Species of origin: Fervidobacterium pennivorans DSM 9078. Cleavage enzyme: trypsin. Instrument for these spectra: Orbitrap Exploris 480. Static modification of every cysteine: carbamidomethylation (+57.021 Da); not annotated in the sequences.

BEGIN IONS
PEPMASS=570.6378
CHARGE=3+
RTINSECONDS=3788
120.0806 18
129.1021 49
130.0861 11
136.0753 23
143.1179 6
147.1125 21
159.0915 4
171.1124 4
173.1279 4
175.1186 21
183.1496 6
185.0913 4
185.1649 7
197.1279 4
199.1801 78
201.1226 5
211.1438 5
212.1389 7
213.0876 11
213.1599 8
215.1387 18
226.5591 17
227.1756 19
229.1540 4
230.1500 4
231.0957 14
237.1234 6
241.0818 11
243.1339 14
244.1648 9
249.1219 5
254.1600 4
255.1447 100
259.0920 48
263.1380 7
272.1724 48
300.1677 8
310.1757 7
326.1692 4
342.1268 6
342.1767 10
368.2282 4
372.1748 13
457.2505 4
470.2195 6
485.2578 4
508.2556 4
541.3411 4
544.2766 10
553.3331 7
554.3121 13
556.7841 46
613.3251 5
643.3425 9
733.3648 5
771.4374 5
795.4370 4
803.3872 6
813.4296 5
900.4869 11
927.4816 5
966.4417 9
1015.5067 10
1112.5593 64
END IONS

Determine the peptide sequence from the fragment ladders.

The precursor has m/z 570.6378 and charge 3+, which gives a neutral mass of 1708.892 Da.

y series, C-terminal end first, starting from the mass of water plus a proton (19.018):
y1 147.1125: +128.0947 = K
y2 310.1757: +163.0632 = Y
y4 544.2766: +234.1009 = possibly A + Y, or F + S, or H + P
y5 643.3425: +99.0659 = V
y6 771.4374: +128.0949 = K
y7 900.4869: +129.0495 = E
y8 1015.5067: +115.0198 = D
y9 1112.5593: +97.0526 = P
MH+ exceeds the last y ion by 597.34, corresponding to residues not identified by this step

b series, N-terminal residue first, counted from a proton (1.007):
b2 227.1756: +226.1683 = a gap consistent with L/I + L/I
b4 485.2578: +258.0822 = a gap consistent with E + E

b 485.2578 plus y 1112.5593 differs from the neutral mass plus two protons by 113.09 = L/I

That gives [226.1683][258.0822]LPDEKV[234.1009]YK; these steps do not settle the rest. Each L may be isoleucine.

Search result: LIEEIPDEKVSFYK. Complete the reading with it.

LI accounts for the 226.1683 gap (calc. 226.168).
EE accounts for the 258.0822 gap (calc. 258.085).
SF accounts for the 234.1009 gap (calc. 234.100).
The peptide's calculated mass is 1708.892 Da.

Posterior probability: 99%
Fragment assignments:
- 147.1125: y1
- 310.1757: y2
- 544.2766: y4
- 643.3425: y5
- 771.4374: y6
- 900.4869: y7
- 1015.5067: y8
- 508.2556: y8^2
- 1112.5593: y9
- 556.7841: y9^2
- 613.3251: y10^2
- 227.1756: b2
- 485.2578: b4
- 129.1021: y1-H2O
- 130.0861: y1-NH3
- 733.3648: y12-H2O^2
- 199.1801: a2
- 326.1692: int IPD
- 342.1268: int PDE
- 372.1748: int IEE
- 120.0806: imm(F)
- 136.0753: imm(Y)